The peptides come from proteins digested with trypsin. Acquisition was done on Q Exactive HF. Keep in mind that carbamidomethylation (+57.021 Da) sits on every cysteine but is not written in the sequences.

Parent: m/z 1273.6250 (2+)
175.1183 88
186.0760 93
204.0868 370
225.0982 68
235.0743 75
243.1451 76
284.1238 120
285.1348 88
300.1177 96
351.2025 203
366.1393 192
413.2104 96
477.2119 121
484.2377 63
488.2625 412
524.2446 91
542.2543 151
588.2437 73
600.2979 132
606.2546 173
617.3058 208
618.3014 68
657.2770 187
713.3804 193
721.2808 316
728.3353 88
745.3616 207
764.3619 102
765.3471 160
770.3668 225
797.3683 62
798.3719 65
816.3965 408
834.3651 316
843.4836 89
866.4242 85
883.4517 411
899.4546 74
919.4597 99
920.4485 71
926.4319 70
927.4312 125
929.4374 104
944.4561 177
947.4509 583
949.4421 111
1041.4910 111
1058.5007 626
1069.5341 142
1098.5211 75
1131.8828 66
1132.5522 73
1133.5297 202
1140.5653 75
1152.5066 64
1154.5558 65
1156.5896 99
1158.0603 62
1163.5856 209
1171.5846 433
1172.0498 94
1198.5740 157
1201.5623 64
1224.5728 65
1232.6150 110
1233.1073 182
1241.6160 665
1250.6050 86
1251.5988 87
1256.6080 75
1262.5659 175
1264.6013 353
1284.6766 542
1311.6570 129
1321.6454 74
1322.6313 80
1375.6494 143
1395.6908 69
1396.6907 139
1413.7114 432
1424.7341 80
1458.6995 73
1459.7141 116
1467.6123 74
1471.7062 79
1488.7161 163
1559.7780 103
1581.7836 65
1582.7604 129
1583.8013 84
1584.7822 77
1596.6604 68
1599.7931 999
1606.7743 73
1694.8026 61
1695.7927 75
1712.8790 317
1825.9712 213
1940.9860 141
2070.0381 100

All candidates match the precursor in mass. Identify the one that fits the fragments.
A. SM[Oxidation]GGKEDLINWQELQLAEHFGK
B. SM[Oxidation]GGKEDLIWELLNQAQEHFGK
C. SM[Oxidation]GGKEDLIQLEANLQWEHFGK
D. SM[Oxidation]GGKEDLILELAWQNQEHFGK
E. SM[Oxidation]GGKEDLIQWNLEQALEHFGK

The answer is B, SM[Oxidation]GGKEDLIWELLNQAQEHFGK. The counts of b and y ions that match are 18 for A, 27 for B, 18 for C, 19 for D and 20 for E.

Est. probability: 99%
Ion assignments: y13 (1599.79), precursor-CH4SO++ (1241.62), y9 (1058.50), b9 (947.45), y11 (1284.68), y10 (1171.58), y12 (1413.71), y4 (488.26), b9-CH4SO (883.45), y7 (816.40), y14 (1712.88), b7 (721.28), b8 (834.37), b8-CH4SO (770.37), y15 (1825.97), y5 (617.31), y6 (745.36), y3 (351.20), b10 (1133.53), y8 (944.46), b11 (1262.57), b6 (606.25), b11-CH4SO (1198.57), b6-CH4SO (542.25), b12 (1375.65), b10-CH4SO (1069.53), y16 (1940.99), y12-NH3 (1396.69), b12-CH4SO (1311.66), y13-NH3 (1582.76), y8-NH3 (927.43), b5 (477.21), b9-H2O (929.44), y17 (2070.04), a9 (919.46), y20++ (1156.59), b20++ (1172.05), int(HF) (285.13), y6-NH3 (728.34), b13-CH4SO (1424.73), b13-NH3 (1471.71), b14-H2O (1584.78), int(GGK) (243.15), b19++ (1098.52), b2 (235.07), b6-H2O (588.24), y12-H2O (1395.69), y13-H2O (1581.78), y10-NH3 (1154.56)